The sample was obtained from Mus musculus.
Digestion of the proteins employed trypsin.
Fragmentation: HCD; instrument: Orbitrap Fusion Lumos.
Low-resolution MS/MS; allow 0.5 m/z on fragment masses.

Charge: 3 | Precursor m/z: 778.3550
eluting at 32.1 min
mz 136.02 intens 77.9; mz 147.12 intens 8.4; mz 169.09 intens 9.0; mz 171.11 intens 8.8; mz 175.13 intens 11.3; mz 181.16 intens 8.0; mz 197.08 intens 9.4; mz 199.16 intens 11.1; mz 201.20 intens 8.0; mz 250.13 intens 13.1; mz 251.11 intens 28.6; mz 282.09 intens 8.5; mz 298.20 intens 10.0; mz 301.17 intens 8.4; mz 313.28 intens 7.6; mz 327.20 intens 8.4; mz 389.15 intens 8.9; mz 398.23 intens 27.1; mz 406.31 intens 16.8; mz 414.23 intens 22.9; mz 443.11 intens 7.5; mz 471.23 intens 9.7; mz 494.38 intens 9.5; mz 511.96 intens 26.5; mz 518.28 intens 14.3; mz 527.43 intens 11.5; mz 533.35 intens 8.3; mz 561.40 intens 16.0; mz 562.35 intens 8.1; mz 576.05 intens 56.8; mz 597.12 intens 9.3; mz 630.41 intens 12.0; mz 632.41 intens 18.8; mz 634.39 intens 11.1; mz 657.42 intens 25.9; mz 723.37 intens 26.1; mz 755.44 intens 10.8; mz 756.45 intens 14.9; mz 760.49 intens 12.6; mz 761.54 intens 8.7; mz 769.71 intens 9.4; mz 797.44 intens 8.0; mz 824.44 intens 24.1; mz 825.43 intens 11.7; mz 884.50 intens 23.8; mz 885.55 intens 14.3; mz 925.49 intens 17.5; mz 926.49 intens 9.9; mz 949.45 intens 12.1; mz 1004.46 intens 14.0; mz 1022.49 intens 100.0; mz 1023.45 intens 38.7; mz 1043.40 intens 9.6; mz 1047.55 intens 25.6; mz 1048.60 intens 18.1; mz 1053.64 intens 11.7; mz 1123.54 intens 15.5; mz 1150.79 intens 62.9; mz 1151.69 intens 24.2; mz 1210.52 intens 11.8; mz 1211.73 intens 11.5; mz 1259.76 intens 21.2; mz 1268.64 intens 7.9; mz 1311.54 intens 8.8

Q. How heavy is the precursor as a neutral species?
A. Mass (neutral) 2332.043 Da, computed as (m/z − 1.00728) × 3.

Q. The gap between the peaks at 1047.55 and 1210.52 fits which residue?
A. A difference of 162.97 is observed; it matches tyrosine (Y), residue mass 163.06.

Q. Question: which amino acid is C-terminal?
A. Arginine (R)

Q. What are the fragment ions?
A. 136.02 = Y immonium | 175.13 = y1 | 251.11 = b2 | 414.23 = b3 | 443.11 = b7++ | 511.96 = y9++ | 723.37 = y6 | 755.44 = b6 or b12++ | 824.44 = y7 | 825.43 = y7 isotope | 884.50 = b7 | 885.55 = b7 isotope | 925.49 = y8 | 926.49 = y8 isotope | 1004.46 = y9-H2O | 1022.49 = y9 | 1023.45 = y9 isotope | 1047.55 = b8 | 1048.60 = b8 isotope | 1123.54 = y10 | 1210.52 = b9 | 1268.64 = y11-H2O | 1311.54 = b10

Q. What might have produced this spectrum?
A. LHYPIMEYYTPTTSSENMR
Confidence in the match: firm
Runners-up: n/a

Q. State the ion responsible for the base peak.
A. What appears at m/z 1022.49 is y9, namely the last 9 residues (PTTSSENMR), charge 1+.

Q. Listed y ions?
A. y1, y6, y7, y8, y9 and y10.

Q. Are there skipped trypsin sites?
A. There are none.